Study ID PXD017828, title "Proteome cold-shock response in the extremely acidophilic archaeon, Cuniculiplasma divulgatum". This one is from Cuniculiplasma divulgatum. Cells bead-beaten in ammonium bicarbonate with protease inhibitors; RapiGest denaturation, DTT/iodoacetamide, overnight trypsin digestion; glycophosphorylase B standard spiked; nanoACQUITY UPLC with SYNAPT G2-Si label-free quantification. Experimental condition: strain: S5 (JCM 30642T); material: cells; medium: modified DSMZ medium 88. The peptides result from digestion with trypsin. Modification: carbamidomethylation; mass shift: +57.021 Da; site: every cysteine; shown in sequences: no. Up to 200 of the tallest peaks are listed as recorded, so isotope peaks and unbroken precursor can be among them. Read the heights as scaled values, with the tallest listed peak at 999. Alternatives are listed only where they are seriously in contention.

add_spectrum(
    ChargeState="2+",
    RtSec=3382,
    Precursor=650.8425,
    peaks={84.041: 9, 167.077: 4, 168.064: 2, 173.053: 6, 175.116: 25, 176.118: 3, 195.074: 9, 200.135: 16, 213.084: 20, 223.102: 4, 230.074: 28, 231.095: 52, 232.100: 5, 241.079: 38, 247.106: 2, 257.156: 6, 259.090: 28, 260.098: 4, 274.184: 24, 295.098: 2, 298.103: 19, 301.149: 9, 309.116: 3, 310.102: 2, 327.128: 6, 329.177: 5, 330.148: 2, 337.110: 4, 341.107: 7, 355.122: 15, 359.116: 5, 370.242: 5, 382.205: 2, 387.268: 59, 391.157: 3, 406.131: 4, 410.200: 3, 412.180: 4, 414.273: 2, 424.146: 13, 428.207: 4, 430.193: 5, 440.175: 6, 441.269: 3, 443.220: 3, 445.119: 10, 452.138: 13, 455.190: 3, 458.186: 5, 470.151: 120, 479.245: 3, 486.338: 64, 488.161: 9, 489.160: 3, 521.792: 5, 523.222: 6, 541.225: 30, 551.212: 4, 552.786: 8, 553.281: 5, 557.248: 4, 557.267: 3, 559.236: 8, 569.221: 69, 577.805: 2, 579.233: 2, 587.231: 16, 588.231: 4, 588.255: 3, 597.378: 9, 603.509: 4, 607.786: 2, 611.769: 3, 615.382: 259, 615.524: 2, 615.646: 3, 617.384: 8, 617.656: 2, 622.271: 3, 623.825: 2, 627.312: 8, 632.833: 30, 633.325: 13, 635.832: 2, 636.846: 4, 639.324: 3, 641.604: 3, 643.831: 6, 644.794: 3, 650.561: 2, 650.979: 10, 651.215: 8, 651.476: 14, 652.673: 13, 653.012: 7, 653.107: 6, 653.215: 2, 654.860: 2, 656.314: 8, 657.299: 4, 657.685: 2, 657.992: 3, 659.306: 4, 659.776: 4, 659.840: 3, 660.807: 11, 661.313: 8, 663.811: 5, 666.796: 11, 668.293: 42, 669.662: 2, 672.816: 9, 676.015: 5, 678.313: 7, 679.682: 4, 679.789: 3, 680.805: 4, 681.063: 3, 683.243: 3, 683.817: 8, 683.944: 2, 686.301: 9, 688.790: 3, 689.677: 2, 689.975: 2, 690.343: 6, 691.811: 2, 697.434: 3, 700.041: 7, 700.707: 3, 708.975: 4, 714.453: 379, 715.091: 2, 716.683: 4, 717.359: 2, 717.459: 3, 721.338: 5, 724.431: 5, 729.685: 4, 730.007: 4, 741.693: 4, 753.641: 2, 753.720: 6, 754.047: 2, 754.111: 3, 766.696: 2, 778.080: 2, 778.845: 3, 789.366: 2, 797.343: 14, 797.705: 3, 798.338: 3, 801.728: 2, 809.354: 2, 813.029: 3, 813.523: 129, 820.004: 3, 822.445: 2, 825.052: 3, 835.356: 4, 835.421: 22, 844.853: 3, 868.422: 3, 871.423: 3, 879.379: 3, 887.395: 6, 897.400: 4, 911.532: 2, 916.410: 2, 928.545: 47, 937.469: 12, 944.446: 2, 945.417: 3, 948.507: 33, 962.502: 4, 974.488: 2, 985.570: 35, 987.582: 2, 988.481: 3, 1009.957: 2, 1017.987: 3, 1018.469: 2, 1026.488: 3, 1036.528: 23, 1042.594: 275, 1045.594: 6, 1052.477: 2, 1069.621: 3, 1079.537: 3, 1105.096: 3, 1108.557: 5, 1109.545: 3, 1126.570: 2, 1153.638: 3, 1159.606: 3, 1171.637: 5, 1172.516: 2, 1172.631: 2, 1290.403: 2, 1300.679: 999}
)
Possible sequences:
* EEGGDVVEVLVR: high
PTMs: none
Chemical formula: C55H93N15O21
Precursor error: +2.6 ppm
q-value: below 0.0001
From protein: S-adenosylmethionine synthetase (CPM_0006, A0A1N5RYP3)
Location: 329-340
Precursor neutral mass: 1299.670 Da
Order not fixed by the main ion series: none
Explained peaks: 175.116 (y_1+); 176.118 (y_1+ iso1); 231.095 (a_2+); 232.100 (a_2+ iso1); 241.079 (b_2-H2O+); 257.156 (y_2-NH3+); 259.090 (b_2+); 274.184 (y_2+); 298.103 (b_3-H2O+); 355.122 (b_4-H2O+); 370.242 (y_3-NH3+); 387.268 (y_3+); 441.269 (internal VEVL); 470.151 (b_5-H2O+); 486.338 (y_4+); 488.161 (b_5+); 489.160 (b_5+ iso1); 521.792 (y_10++); 559.236 (a_6+); 569.221 (b_6-H2O+); 577.805 (y_11-NH3++); 587.231 (b_6+); 588.231 (b_6+ iso1); 597.378 (y_5-H2O+); 615.382 (y_5+); 668.293 (b_7-H2O+); 686.301 (b_7+); 697.434 (y_6-NH3+); 714.453 (y_6+); 797.343 (b_8-H2O+); 813.523 (y_7+); 911.532 (y_8-NH3+); 928.545 (y_8+); 985.570 (y_9+); 1042.594 (y_10+); 1108.557 (b_11-H2O+); 1126.570 (b_11+); 1153.638 (y_11-H2O+); 1171.637 (y_11+); 1172.631 (y_11+ iso1); 1300.679 (precursor+)